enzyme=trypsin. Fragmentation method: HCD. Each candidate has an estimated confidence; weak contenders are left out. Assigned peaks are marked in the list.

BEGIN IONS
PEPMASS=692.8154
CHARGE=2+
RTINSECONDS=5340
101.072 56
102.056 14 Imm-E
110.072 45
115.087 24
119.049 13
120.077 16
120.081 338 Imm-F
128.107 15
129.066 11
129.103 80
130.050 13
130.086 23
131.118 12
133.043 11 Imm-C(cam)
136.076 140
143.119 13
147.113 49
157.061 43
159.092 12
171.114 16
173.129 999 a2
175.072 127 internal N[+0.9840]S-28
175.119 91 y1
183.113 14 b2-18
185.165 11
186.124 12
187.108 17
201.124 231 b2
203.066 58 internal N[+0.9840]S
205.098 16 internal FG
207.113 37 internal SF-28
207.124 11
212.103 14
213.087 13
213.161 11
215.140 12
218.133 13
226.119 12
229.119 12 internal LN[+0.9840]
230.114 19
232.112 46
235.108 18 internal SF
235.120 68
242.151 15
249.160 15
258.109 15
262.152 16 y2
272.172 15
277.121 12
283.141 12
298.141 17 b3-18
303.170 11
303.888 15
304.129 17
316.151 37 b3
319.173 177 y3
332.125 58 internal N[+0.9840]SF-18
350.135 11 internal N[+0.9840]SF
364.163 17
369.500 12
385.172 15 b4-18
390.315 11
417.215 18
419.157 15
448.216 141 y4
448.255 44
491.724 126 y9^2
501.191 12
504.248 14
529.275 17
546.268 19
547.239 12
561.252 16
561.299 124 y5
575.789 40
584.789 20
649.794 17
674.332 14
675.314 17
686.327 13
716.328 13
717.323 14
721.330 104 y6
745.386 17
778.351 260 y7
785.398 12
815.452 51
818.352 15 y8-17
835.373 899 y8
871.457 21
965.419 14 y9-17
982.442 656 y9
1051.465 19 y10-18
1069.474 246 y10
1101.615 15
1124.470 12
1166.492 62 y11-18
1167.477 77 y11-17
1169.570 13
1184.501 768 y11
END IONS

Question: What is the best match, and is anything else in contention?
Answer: SLN[+0.9840]SFGGC[+57.0215]LEGSR [secure, 99%]

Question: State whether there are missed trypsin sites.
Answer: No site was missed.

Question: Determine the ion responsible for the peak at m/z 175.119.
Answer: m/z 175.119 corresponds to y1, i.e. the last residue (R), charge 1+.

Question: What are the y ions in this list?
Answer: y1, y2, y3, y4, y5, y6, y7, y8, y9, y10 and y11.

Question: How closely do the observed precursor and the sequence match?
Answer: Error in ppm: +5.3 (calculated m/z 692.8117).